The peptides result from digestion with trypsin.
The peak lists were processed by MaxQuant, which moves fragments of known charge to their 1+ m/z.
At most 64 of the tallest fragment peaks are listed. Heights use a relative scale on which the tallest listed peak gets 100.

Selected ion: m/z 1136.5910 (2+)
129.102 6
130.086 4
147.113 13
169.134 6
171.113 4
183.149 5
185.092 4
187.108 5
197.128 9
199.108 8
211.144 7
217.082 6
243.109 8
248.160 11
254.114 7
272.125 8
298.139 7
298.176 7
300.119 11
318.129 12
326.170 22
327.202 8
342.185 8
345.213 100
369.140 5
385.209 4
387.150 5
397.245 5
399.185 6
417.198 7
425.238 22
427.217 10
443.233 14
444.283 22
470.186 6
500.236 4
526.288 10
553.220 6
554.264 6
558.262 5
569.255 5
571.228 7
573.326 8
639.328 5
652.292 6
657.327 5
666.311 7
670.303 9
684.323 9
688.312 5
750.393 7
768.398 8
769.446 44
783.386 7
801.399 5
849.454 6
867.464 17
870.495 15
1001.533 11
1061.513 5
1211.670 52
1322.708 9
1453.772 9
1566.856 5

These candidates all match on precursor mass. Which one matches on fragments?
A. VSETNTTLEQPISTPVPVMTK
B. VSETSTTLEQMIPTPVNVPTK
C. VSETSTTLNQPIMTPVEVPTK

C, i.e. VSETSTTLNQPIMTPVEVPTK.

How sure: very strong, 99%
Peak identities:
129.102  y_1-H2O
130.086  y_1-NH3
147.113  y_1
169.134  internal PV-CO
171.113  internal TP-CO
183.149  internal PI-CO
187.108  b_2
197.128  internal PV
199.108  internal TP
211.144  internal PI
217.082  internal SE
243.109  internal NQ
248.160  y_2
298.139  b_3-H2O
298.176  internal TPV
300.119  internal SET-H2O
318.129  internal SET
326.170  internal PVE
327.202  y_3-H2O
342.185  internal PIM
345.213  y_3
399.185  b_4-H2O
417.198  b_4
425.238  internal PVEV
427.217  internal TPVE
443.233  internal PIMT
444.283  y_4
573.326  y_5
688.312  b_7-H2O
769.446  y_7
801.399  b_8-H2O
870.495  y_8
1001.533  y_9
1061.513  b_10
1211.670  y_11
1322.708  y_12-NH3
1453.772  y_13
1566.856  y_14